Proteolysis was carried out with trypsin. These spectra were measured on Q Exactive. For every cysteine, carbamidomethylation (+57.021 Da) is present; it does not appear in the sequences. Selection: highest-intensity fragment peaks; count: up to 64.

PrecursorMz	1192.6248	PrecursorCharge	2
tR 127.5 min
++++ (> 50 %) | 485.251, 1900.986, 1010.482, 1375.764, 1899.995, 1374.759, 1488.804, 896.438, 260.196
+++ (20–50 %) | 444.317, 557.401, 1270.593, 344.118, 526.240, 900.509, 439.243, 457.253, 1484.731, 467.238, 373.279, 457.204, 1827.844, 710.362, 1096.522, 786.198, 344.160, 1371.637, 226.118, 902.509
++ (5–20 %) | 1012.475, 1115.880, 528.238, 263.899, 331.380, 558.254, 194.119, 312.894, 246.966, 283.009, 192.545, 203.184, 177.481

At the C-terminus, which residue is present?
The residue is lysine (K).

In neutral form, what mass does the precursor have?
Take the m/z, subtract 1.00728, multiply what remains by 2, and you get 2383.235 Da.

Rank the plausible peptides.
{"VFTHPQWNPYTINNDIALIK": "firm"}

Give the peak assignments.
226.118 internal PQ; 260.196 y2; 344.118 internal NND; 373.279 y3; 444.317 y4; 457.204 internal INND; 457.253 a4; 467.238 b4-H2O; 485.251 b4; 526.240 internal PQWN; 557.401 y5; 710.362 b6; 896.438 b7; 900.509 y8; 1010.482 b8; 1270.593 b10; 1371.637 b11; 1374.759 y12; 1375.764 y12 M+1; 1484.731 b12; 1488.804 y13; 1827.844 b15; 1899.995 y16; 1900.986 y16 M+1

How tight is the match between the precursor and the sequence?
Theoretical m/z 1192.6235; mass error +1.1 ppm.

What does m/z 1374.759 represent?
Ion y12 is the peak at m/z 1374.759: the last 12 residues (PYTINNDIALIK), charge 1+.

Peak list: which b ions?
b4, b6, b7, b8, b10, b11, b12 and b15.